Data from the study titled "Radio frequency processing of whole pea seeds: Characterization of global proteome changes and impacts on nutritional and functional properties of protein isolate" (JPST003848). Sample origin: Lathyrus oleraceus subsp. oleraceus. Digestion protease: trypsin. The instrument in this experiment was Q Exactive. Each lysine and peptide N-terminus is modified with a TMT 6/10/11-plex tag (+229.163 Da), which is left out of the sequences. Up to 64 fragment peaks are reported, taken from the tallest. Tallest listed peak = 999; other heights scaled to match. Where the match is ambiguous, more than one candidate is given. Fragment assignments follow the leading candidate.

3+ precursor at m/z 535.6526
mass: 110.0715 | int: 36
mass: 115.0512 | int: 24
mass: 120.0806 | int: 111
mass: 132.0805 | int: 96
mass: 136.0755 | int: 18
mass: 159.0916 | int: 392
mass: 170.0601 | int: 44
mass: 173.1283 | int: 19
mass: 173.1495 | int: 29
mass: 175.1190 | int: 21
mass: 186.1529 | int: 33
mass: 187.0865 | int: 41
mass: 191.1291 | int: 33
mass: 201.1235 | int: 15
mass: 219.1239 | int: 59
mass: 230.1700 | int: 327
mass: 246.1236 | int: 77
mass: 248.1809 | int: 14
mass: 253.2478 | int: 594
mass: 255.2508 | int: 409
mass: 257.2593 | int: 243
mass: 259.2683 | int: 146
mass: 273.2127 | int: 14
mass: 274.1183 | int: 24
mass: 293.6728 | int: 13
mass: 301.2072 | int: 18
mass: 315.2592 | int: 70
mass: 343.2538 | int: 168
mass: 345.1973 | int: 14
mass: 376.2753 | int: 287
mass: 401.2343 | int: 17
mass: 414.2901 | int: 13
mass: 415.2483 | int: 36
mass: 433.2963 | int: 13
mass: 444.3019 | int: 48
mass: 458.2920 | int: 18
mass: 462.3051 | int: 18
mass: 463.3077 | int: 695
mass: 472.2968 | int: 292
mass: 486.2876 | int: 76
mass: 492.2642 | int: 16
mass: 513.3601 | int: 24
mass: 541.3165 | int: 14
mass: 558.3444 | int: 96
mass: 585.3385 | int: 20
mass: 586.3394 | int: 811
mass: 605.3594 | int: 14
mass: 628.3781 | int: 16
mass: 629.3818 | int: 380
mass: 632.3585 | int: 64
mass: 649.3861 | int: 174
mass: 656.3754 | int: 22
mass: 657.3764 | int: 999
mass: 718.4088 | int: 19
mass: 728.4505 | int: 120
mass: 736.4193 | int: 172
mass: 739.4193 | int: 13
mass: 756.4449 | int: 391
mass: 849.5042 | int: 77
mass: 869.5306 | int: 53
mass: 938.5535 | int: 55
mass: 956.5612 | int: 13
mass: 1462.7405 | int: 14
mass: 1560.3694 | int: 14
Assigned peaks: 159.09 = imm W, 173.13 = internal LS-CO, 201.12 = internal LS, 230.17 = intact tag, 246.12 = internal SW-CO, 274.12 = internal SW, 315.26 = a1, 343.25 = b1, 376.28 = y1, 444.30 = a2, 463.31 = y2, 472.30 = b2, 558.34 = a3, 586.34 = b3, 629.38 = a4, 632.36 = y3-NH3, 649.39 = y3, 657.38 = b4, 718.41 = y4-H2O, 728.45 = a5, 736.42 = y4, 739.42 = b5-NH3, 756.44 = b5, 849.50 = y5, 869.53 = b6, 938.55 = b7-H2O, 956.56 = b7
Matches:
* LENAVLSWSK 99%
Formula: C68[13C]8H123N15[15N]2O20 | Calculated mass: 1603.9339 Da | Matched intensity: 71% | Backbone bonds with an ion: 9 of 9 | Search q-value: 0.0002 | Protein: Sucrose-phosphate synthase (KIW84_041248, A0A9D4X7K4) | Species: Pisum sativum | Measured neutral mass: 1603.936 Da